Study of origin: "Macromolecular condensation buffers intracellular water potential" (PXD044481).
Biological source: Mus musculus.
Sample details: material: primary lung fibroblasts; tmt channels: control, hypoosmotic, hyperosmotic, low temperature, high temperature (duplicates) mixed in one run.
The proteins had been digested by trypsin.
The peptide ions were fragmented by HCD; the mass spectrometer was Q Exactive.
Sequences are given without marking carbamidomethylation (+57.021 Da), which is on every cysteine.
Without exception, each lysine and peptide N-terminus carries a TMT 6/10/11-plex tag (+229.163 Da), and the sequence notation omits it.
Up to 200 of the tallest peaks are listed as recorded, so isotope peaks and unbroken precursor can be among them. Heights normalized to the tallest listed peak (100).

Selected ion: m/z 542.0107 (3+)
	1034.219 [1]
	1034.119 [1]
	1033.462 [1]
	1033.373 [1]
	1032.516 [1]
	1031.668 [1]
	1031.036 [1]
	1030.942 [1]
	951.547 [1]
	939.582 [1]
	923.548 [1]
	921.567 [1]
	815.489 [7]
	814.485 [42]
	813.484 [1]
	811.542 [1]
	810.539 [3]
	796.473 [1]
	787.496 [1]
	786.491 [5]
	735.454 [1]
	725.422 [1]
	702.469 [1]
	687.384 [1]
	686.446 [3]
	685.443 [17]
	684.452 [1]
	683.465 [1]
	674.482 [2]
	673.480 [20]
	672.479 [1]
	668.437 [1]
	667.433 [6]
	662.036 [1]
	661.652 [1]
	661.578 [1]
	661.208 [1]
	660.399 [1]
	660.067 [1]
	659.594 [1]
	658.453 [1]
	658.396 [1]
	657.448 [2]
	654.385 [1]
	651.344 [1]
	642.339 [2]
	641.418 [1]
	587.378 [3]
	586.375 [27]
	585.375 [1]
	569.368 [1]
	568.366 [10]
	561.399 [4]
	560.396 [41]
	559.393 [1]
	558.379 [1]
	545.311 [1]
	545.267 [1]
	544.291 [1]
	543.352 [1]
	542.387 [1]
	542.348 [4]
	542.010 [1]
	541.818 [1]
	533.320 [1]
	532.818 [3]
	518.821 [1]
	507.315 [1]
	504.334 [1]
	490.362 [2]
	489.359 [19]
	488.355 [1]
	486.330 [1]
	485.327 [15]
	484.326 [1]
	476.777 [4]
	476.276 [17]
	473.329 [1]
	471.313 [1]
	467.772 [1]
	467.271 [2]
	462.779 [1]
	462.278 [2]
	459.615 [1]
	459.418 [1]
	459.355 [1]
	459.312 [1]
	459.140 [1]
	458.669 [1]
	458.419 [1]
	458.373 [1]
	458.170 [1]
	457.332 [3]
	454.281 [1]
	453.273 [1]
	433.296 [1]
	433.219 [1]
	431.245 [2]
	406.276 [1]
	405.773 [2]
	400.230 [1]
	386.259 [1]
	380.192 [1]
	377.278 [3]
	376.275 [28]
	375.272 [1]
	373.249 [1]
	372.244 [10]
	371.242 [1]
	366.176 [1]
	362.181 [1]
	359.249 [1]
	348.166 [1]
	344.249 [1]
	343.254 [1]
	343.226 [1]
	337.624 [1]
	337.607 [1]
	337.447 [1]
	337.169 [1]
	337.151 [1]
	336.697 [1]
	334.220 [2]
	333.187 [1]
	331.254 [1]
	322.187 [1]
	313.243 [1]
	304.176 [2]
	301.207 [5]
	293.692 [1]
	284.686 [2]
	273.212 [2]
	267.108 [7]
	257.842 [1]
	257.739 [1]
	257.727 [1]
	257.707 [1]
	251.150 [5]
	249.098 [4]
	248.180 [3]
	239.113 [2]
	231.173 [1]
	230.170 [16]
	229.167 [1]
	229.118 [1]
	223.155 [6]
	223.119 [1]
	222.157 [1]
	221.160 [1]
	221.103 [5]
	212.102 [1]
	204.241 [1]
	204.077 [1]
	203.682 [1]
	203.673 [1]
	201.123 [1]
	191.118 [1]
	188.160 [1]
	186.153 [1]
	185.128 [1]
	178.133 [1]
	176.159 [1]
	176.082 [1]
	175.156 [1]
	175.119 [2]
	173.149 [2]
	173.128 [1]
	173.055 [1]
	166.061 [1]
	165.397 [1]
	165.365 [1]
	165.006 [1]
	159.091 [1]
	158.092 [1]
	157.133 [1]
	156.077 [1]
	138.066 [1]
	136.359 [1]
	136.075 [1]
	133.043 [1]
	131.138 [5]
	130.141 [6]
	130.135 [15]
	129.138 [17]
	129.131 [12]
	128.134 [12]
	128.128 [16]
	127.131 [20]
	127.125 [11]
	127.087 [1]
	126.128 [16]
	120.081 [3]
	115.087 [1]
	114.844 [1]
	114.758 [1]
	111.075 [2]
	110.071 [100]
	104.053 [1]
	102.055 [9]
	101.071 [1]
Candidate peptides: {"AAITVEHLAIK": "99%"}
Modified residues: only the fixed ones
Formula: C69[13C]8H132N16[15N]2O19
Monoisotopic mass: 1623.0125 Da
Mass error: -1.4 ppm
Intensity explained: 86%
Backbone bonds with an ion: 10 of 10
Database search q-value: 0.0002
Protein: Nucleolar RNA helicase 2 (Ddx21, Q9JIK5)
Protein positions: 479-489
Species: Mus musculus
Observed mass: 1623.010 Da
Residues whose order the peaks leave open: none
Peak assignments: 102.055 E immonium, 110.071 H immonium, 111.075 H immonium 13C, 126.128 reporter ion, 127.125 reporter ion, 127.131 reporter ion, 128.128 reporter ion, 128.134 reporter ion, 129.131 reporter ion, 129.138 reporter ion, 130.135 reporter ion, 130.141 reporter ion, 131.138 reporter ion, 157.133 internal-AI-CO, 173.128 internal-TV-CO, 185.128 internal-AI, 201.123 internal-TV, 223.155 internal-HL-CO, 229.118 internal-VE, 230.170 intact tag, 231.173 intact tag 13C, 239.113 internal-EH-CO, 249.098 internal-EH-H2O, 251.150 internal-HL, 267.108 internal-EH, 273.212 a1, 301.207 b1, 322.187 internal-HLA, 344.249 a2, 348.166 internal-VEH-H2O, 359.249 y1-NH3, 362.181 internal-EHL-H2O, 366.176 internal-VEH, 372.244 b2, 373.249 b2 13C, 376.275 y1, 377.278 y1 13C, 380.192 internal-EHL, 405.773 y5²⁺, 406.276 y5²⁺ 13C, 457.332 a3, 467.271 b7-H2O²⁺, 467.772 b7-H2O²⁺ 13C, 476.276 b7²⁺, 476.777 b7²⁺ 13C, 485.327 b3, 486.330 b3 13C, 489.359 y2, 490.362 y2 13C, 532.818 b8²⁺, 533.320 b8²⁺ 13C, 542.010 precursor³⁺, 542.387 y3-H2O, 558.379 a4, 560.396 y3, 561.399 y3 13C, 568.366 b4-H2O, 569.368 b4-H2O 13C, 586.375 b4, 587.378 b4 13C, 657.448 a5, 658.453 a5 13C, 667.433 b5-H2O, 668.437 b5-H2O 13C, 673.480 y4, 674.482 y4 13C, 685.443 b5, 686.446 b5 13C, 786.491 a6, 787.496 a6 13C, 796.473 b6-H2O, 810.539 y5, 811.542 y5 13C, 814.485 b6, 815.489 b6 13C, 921.567 y6-H2O, 923.548 a7, 939.582 y6, 951.547 b7